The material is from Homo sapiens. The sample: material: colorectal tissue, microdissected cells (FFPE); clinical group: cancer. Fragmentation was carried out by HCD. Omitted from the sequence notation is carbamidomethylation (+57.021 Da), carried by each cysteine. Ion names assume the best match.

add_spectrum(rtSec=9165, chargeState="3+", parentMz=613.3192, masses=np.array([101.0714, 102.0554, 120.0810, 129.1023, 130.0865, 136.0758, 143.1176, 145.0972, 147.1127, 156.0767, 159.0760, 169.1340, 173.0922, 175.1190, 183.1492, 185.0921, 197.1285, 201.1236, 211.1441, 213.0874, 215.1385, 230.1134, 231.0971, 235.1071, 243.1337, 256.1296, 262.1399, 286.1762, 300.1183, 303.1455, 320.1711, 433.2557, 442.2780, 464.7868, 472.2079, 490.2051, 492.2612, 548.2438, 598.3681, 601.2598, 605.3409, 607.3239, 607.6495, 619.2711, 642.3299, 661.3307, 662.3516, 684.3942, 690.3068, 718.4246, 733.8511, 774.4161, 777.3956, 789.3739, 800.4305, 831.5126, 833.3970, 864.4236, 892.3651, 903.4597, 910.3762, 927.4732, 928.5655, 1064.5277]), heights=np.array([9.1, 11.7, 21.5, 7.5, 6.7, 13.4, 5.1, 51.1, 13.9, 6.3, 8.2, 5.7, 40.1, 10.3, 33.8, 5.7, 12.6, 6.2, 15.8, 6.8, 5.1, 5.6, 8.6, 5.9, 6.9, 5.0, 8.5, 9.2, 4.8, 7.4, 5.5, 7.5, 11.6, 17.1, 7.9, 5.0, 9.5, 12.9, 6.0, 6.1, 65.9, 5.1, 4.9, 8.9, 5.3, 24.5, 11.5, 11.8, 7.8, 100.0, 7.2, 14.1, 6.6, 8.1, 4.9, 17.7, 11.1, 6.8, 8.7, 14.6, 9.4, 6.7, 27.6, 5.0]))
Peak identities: 286.1762: y3, 442.2780: y4, 605.3409: y5, 718.4246: y6, 831.5126: y7, 928.5655: y8, 464.7868: y8²⁺, 173.0922: b2, 910.3762: b9, 256.1296: b3-H2O, 472.2079: b5-H2O, 619.2711: b6-H2O, 690.3068: b7-H2O, 892.3651: b9-H2O, 145.0972: a2, 607.6495: p-NH3³⁺, 159.0760: AS internal, 169.1340: PV-CO internal, 183.1492: PI-CO internal, 185.0921: DP-CO internal, 197.1285: PV internal, 211.1441: PI internal, 213.0874: DP internal, 231.0971: TE internal, 235.1071: SF internal, 300.1183: SDP internal, 320.1711: YR internal, 433.2557: LYR internal, 102.0554: imm E, 120.0810: imm F, 136.0758: imm Y
Match: TATESFASDPILYRPVA
Certainty: almost certain, 99%
Mods: none; Chemical formula: C83H128N20O27; Share of listed intensity explained: 67%; Source protein: Pyruvate kinase PKM (PKM, P14618); Organism: Homo sapiens; Residues the ladder does not order: T1-A2, T3-D9, P15-A17